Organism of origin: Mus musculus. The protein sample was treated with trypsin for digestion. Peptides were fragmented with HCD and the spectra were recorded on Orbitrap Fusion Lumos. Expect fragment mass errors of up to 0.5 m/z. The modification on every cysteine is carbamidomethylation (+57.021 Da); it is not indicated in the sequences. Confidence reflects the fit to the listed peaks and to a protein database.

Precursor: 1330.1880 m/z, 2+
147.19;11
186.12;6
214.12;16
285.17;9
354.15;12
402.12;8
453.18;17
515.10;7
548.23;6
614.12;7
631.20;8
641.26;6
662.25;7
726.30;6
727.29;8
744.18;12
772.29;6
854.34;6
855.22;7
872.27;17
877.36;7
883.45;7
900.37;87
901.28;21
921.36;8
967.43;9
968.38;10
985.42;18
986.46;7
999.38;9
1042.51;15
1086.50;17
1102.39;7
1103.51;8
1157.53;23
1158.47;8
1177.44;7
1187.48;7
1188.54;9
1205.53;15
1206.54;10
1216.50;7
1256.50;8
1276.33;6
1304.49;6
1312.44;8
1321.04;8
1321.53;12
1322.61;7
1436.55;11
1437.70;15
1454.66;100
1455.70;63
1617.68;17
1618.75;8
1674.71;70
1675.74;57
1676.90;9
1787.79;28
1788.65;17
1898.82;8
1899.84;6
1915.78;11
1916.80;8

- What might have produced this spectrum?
  NVASVCLQIGYPTVASVPHSIINGY
Certainty: high, 99%

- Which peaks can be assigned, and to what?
  1454.66 (y14); 900.37 (y8); 1674.71 (y16); 1455.70 (y14+i); 1675.74 (y16+i); 1787.79 (y17); 1157.53 (y11); 901.28 (y8+i); 985.42 (b9); 872.27 (b8); 453.18 (b5-18); 1788.65 (y17+i); 1086.50 (y10); 1617.68 (y15); 214.12 (b2); 1205.53 (b11); 1042.51 (b10); 1437.70 (y14-17); 354.15 (b4-18); 744.18 (b7); 1915.78 (y18); 1206.54 (b11+i); 968.38 (b9-17); 1188.54 (b11-17 or y22(2+)); 999.38 (y9); 967.43 (b9-18); 285.17 (b3); 727.29 (b7-17); 1321.04 (parent-18(2+)); 1618.75 (y15+i); 631.20 (b6); 1916.80 (y18+i); 1158.47 (y11+i); 1898.82 (y18-17); 1256.50 (y12); 1187.48 (b11-18); 883.45 (y8-17); 614.12 (b6-17); 1177.44 (a11); 855.22 (b8-17); 986.46 (b9+i); 854.34 (b8-18); 726.30 (b7-18); 1899.84 (y18-17+i); 186.12 (a2)

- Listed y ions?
  y8, y9, y10, y11, y12, y14, y15, y16, y17 and y18.

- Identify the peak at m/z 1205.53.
  The peak at m/z 1205.53 comes from b11, that is, the first 11 residues (NVASVCLQIGY), charge 1+.

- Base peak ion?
  That peak, m/z 1454.66, is y14: the last 14 residues (PTVASVPHSIINGY), charge 1+.

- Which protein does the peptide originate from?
  Large ribosomal subunit protein uL10 (Rplp0, P14869), residues 221 to 245.